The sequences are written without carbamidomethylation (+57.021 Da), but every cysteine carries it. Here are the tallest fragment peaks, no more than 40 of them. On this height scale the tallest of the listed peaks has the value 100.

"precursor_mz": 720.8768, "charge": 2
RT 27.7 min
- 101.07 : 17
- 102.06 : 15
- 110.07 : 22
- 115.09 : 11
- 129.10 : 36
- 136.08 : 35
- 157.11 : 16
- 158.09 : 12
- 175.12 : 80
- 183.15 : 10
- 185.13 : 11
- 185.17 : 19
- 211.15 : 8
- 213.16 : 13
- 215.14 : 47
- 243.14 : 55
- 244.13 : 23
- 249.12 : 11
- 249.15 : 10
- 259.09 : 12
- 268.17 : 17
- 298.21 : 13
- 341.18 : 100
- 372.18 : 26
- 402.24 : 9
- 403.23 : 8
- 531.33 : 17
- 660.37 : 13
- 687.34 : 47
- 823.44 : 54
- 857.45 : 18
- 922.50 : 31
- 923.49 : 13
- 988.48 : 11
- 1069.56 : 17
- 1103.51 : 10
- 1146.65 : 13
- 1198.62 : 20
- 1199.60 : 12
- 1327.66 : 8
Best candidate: IEEFVYEKLDR
Confidence in the match: near certain
Mods: none | Chemical formula: C66H101N15O21 | Explained intensity: 51% | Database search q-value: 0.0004 | Source protein: Endophilin-B1 (Sh3glb1, Q9JK48)
Labelled peaks: 175.12 -> y1+; 243.14 -> b2+; 823.44 -> y6+; 215.14 -> a2+; 136.08 -> immonium Y; 922.50 -> y7+; 372.18 -> b3+; 1198.62 -> y9+; 1069.56 -> y8+; 531.33 -> y4+; 157.11 -> y1-H2O+; 102.06 -> immonium E; 660.37 -> y5+; 259.09 -> internal EE; 158.09 -> y1-NH3+; 1327.66 -> y10+; 403.23 -> y3+

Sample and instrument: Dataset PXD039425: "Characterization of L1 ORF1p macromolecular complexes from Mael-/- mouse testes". This one is from Mus musculus. Anti-ORF1p antibody on Dynabeads M-270 Epoxy, testis extracts; beads dissolved in SDS/DTT, in-solution trypsin digestion, desalting; nanoLC (UltiMate 3000, PicoFrit C18, 3-36% acetonitrile) on Q Exactive; Proteome Discoverer SEQUEST, PSM counts. Recorded for this sample: strain: C57BL/6; material: testis extract; genotype: Mael knockout; time: 3 months of age; treatment: anti-ORF1p immunoprecipitation; rnase treatment: none. The protease here was trypsin. Acquired on Q Exactive with HCD.